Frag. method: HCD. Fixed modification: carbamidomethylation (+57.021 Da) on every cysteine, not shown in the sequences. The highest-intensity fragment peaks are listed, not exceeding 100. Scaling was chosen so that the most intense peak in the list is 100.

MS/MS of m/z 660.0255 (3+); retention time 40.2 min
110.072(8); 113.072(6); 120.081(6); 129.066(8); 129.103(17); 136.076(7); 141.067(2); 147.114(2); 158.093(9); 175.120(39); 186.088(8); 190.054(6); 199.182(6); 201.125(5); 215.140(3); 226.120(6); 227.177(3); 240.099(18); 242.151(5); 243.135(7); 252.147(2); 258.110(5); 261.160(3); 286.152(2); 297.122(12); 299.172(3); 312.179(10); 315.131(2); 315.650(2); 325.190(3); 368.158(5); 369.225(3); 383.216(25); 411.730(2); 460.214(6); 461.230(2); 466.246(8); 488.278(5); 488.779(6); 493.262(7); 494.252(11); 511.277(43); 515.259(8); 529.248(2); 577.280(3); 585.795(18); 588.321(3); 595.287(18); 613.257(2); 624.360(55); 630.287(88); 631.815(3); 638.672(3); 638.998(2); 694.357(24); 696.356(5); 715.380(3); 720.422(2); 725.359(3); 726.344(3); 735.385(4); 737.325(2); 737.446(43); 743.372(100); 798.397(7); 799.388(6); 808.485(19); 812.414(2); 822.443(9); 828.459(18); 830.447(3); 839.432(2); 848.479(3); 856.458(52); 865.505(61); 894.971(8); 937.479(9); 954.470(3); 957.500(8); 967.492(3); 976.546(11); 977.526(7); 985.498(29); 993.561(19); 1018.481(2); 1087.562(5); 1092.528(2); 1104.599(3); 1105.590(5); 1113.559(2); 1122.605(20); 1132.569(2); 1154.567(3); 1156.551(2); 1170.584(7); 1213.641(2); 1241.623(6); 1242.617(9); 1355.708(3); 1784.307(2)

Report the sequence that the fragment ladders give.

Given a precursor m/z of 660.0255 and a charge of 3+, the neutral mass equals 1977.055 Da.

y series | from C-terminus | start H2O + H+ (19.018):
y1 175.120: +156.102 = R
y2 312.179: +137.059 = H
y3 383.216: +71.037 = A
y4 511.277: +128.061 = Q
y5 624.360: +113.083 = L/I
y6 737.446: +113.086 = L/I
y7 808.485: +71.039 = A
y8 865.505: +57.020 = G
y9 993.561: +128.056 = Q
y10 1122.605: +129.044 = E
Final y -> MH+: 855.46 = a gap that this step does not resolve

b fragments, read from the N-terminus, starting with one proton (1.007):
b2 286.152: +285.145 = maybe E + R, or V + W; order not shown
b4 515.259: +229.107 = maybe Q + T; order not shown
b5 630.287: +115.028 = D
b6 743.372: +113.085 = L/I
b7 856.458: +113.086 = L/I
b8 985.498: +129.040 = E
b9 1113.559: +128.061 = Q
b10 1170.584: +57.025 = G
b11 1241.623: +71.039 = A

What the steps support is (285.145 Da)(229.107 Da)DLLEQGALLQAHR; they leave the rest open. I and L are not distinguished.

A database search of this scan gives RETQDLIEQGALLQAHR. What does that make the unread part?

RE accounts for the 285.145 gap (calc. 285.144).
TQ accounts for the 229.107 gap (calc. 229.106).
Its calculated mass is 1977.039 Da, and the precursor gives 1977.055.

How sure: high
Ion assignments: {"imm(H)": 110.072, "GA internal": 129.066, "y(1)-NH3": 158.093, "y(1)": 175.120, "QG internal": 186.088, "LI-CO internal": 199.182, "IE-CO internal": 215.140, "LI internal": 227.177, "EQ-H2O internal": 240.099, "LQ internal": 242.151, "IE internal": 243.135, "EQ internal": 258.110, "b(2)": 286.152, "EQG-H2O internal": 297.122, "y(2)": 312.179, "EQG internal": 315.131, "b(5)++": 315.650, "y(6)++": 369.225, "y(3)": 383.216, "y(4)-H2O": 493.262, "y(4)-NH3": 494.252, "y(4)": 511.277, "b(4)": 515.259, "b(10)-NH3++": 577.280, "b(10)++": 585.795, "b(5)-NH3": 613.257, "y(5)": 624.360, "b(5)": 630.287, "a(6)": 715.380, "y(6)-NH3": 720.422, "b(6)-H2O": 725.359, "b(6)-NH3": 726.344, "y(6)": 737.446, "b(6)": 743.372, "y(7)": 808.485, "a(7)": 828.459, "b(7)-NH3": 839.432, "y(8)-NH3": 848.479, "b(7)": 856.458, "y(8)": 865.505, "a(8)": 957.500, "b(8)-H2O": 967.492, "y(9)-NH3": 976.546, "b(8)": 985.498, "y(9)": 993.561, "y(10)-H2O": 1104.599, "y(10)-NH3": 1105.590, "b(9)": 1113.559, "y(10)": 1122.605, "b(10)": 1170.584, "b(11)": 1241.623, "b(11) iso1": 1242.617}